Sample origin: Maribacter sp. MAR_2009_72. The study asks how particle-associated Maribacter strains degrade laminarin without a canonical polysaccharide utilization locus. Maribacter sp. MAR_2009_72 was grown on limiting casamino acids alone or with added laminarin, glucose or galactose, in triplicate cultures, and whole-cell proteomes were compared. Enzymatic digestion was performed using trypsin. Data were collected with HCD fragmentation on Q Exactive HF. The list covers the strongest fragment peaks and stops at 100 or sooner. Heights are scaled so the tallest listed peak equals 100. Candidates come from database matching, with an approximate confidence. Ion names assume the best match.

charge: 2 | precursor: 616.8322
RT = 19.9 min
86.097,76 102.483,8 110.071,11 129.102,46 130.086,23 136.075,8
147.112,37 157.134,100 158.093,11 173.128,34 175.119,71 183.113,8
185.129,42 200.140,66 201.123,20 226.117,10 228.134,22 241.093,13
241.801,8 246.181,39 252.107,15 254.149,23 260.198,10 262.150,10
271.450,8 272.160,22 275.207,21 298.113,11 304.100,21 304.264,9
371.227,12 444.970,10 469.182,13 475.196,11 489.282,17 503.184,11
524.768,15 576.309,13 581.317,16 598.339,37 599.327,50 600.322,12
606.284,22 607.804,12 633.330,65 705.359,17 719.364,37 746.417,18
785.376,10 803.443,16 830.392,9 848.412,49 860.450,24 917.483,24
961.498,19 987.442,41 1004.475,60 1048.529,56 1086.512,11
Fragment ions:
- Imm-L/I, 86.097
- y1-H2O, 129.102
- y1-NH3, 130.086
- y1, 147.112
- a2, 157.134
- b2, 185.129
- b3-H2O, 254.149
- b3, 272.160
- y2, 275.207
- y9++, 524.768
- y10++, 581.317
- y6, 719.364
- y7-H2O, 830.392
- y7, 848.412
- y8, 961.498
- y9, 1048.529
Peptide: ALSLETNNDKK, highly likely
Monoisotopic mass: 1231.6408 Da | Backbone bonds with an ion: 7 of 10 | Order not shown by the fragments: T6-D9